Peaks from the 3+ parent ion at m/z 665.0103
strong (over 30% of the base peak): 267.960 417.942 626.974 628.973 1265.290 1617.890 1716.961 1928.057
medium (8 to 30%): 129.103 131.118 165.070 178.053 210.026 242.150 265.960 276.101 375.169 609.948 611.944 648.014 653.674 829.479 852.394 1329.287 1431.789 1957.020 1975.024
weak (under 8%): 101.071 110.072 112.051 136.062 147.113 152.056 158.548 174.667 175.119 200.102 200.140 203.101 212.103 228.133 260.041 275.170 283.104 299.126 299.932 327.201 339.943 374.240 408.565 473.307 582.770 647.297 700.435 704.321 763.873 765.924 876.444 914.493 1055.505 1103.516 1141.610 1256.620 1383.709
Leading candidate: LQMQHVDPSQENIVVQK - fairly confident
PTMs: none
Precursor mass error: -0.4 ppm
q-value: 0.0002
Protein match: Cell division protein FtsL (ftsL, P0AEN6)
Residues: 105-121
Protein's organism: Escherichia coli
Order not fixed by the main ion series: L1-Q2, M3-D7, P8-Q10
Ions assigned:
y1-H2O: 129.10
b2: 242.15
b7: 852.39
y7: 829.48
y6: 700.44
imm. Q: 101.07
y4: 473.31
y15++: 876.44
y1: 147.11
b11++: 647.30
b12++: 704.32
imm. H: 110.07
y2: 275.17
b10++: 582.77
y3: 374.24
y10: 1141.61

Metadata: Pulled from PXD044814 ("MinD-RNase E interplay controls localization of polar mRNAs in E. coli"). Organism of origin: Escherichia coli. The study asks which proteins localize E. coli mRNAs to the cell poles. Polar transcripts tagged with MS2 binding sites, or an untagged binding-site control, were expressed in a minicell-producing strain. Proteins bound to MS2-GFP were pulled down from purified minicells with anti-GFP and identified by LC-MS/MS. Recorded for this sample: strain: chi1488 (minicell-producing); material: minicells (cell poles); extract: anti-GFP pull-down of MS2-GFP-bound RNA, on-bead tryptic digest. Digested with trypsin. Instrument | Q Exactive Plus. Peaks come from MaxQuant's processed lists, in which most multiply charged fragments are given as 1+.